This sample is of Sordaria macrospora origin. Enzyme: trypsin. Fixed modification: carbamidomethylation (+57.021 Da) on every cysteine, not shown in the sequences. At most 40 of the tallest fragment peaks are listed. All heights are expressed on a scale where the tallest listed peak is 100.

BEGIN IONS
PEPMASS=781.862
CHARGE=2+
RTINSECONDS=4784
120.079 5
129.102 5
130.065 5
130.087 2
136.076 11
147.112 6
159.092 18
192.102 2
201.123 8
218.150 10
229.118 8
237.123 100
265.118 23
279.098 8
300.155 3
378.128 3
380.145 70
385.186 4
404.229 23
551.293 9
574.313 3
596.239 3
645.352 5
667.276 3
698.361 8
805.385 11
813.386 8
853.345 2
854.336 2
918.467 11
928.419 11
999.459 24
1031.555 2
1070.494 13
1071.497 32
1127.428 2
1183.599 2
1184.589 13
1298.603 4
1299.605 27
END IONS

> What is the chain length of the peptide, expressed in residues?
Residues: 13.

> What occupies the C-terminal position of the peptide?
Residue: lysine (K).

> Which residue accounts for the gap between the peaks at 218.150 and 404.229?
The separation is 186.079, consistent with tryptophan (W) at residue mass 186.079.

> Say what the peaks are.
147.112 [y1 +K]; 218.150 [y2 +A]; 404.229 [y3 +W]; 551.293 [y4 +F]; 698.361 [y5 +F]; 813.386 [y6 +D]; 928.419 [y7 +D]; 999.459 [y8 +A]; 1070.494 [y9 +A]; 1298.603 [y11 +DL]; 265.118 [b2 +TY]; 380.145 [b3 +D]; 129.102 [y1-H2O]; 130.087 [y1-NH3]; 201.123 [y2-NH3]; 237.123 [a2]; 229.118 [int. DL]; 279.098 [int. YD]; 300.155 [int. DLA]; 378.128 [int. DDF]; 120.079 [imm F]; 136.076 [imm Y]; 159.092 [imm W]

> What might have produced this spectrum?
TYDLAADDFFWAK (99%)

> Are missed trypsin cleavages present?
Zero missed sites.

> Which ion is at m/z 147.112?
Identity of m/z 147.112: y1 - the last residue (K), charge 1+.